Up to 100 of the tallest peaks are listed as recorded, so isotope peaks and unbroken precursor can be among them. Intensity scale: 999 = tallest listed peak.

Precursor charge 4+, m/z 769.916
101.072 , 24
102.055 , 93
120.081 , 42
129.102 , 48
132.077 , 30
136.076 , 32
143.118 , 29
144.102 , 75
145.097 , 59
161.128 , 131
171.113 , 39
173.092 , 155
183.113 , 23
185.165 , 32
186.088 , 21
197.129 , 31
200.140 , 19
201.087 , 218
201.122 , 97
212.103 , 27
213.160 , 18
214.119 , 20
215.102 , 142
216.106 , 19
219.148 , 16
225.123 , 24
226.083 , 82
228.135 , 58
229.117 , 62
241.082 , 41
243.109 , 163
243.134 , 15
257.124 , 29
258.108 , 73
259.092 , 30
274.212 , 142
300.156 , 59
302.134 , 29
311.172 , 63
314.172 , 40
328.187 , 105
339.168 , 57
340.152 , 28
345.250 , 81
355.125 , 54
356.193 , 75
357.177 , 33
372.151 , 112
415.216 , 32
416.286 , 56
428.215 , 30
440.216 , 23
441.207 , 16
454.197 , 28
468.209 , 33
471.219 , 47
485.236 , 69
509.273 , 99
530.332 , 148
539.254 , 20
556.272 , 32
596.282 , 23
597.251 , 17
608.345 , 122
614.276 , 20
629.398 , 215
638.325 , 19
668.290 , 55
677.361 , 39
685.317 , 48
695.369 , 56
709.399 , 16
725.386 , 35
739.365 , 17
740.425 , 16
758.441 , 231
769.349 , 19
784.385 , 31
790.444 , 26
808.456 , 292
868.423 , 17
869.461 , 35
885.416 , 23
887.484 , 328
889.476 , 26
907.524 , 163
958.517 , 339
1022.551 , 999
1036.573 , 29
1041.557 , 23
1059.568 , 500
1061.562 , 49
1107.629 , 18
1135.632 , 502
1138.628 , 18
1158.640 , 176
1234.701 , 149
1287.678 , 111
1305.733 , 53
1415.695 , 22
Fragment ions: no assignments
Putative peptide: unassigned

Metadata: Taxon: Bacillus subtilis subsp. subtilis str. 168. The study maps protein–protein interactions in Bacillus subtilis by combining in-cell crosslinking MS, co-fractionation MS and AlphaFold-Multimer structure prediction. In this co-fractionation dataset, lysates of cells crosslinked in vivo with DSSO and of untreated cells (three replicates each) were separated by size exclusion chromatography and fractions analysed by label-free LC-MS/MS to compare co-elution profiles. Recorded for this sample: strain: 168. Peptides were generated by digestion with trypsin. Instrument = Q Exactive.